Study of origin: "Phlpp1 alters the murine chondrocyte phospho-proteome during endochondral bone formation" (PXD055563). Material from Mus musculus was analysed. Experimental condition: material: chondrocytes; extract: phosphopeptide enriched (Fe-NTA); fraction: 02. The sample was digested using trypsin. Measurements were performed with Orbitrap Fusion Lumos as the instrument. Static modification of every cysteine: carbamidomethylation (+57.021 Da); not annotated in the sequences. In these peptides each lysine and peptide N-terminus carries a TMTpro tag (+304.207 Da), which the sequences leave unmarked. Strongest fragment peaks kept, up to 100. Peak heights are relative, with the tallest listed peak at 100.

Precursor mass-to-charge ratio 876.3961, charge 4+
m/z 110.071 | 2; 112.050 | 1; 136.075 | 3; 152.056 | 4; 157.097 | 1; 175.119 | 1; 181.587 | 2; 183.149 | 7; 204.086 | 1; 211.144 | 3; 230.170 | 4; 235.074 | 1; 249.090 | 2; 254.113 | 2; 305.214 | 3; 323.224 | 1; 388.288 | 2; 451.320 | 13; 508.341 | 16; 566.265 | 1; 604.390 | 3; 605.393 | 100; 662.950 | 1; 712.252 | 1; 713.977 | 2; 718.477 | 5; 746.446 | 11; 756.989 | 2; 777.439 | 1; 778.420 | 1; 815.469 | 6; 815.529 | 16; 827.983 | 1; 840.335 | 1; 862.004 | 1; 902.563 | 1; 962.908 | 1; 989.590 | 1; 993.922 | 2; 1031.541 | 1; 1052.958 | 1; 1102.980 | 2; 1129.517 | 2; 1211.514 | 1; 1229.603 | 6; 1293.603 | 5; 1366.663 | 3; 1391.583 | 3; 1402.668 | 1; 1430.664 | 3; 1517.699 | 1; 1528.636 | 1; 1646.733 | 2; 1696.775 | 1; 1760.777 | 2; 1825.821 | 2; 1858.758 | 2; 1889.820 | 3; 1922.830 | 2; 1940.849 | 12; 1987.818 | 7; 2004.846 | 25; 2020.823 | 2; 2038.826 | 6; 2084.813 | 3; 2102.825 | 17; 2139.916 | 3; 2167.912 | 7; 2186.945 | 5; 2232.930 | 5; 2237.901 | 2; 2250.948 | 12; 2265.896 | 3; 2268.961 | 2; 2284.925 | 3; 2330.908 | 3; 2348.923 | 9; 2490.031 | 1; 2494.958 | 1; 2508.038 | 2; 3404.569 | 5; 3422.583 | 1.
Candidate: GRLDS(ph)SEM(ox)DHSENEDYTM(ox)SSPLPGK (75%); else GRLDSS(ph)EM(ox)DHSENEDYTM(ox)SSPLPGK (20%)
The fragments leave the site open.
Protein match: Sister chromatid cohesion protein PDS5 homolog B (Pds5b, Q4VA53); Residues: 1172-1196; Measured neutral mass: 3501.555 Da
Fragment matches, assuming the first: 110.071 -> H immonium | 136.075 -> Y immonium | 183.149 -> int PL-CO | 211.144 -> int PL | 235.074 -> int M(ox)S | 249.090 -> int TM(ox) | 305.214 -> cleaved tag | 451.320 -> y1 | 508.341 -> y2 | 605.393 -> y3 | 718.477 -> y4 | 746.446 -> b4 | 815.469 -> b5-H3PO4 | 815.529 -> y5 | 902.563 -> y6 | 989.590 -> y7 | 1031.541 -> b7-H3PO4 | 1129.517 -> b7 | 1293.603 -> b9-H3PO4 | 1391.583 -> b9 | 1430.664 -> b10-H3PO4 | 1517.699 -> b11-H3PO4 | 1528.636 -> b10 | 1646.733 -> b12-H3PO4 | 1760.777 -> b13-H3PO4 | 1858.758 -> b13 | 1889.820 -> b14-H3PO4 | 2004.846 -> b15-H3PO4 | 2038.826 -> b15-CH4SO | 2084.813 -> b15-H2O | 2102.825 -> b15 | 2167.912 -> b16-H3PO4 | 2237.901 -> a16 | 2265.896 -> b16 | 2268.961 -> b17-H3PO4 | 2348.923 -> b17-H2O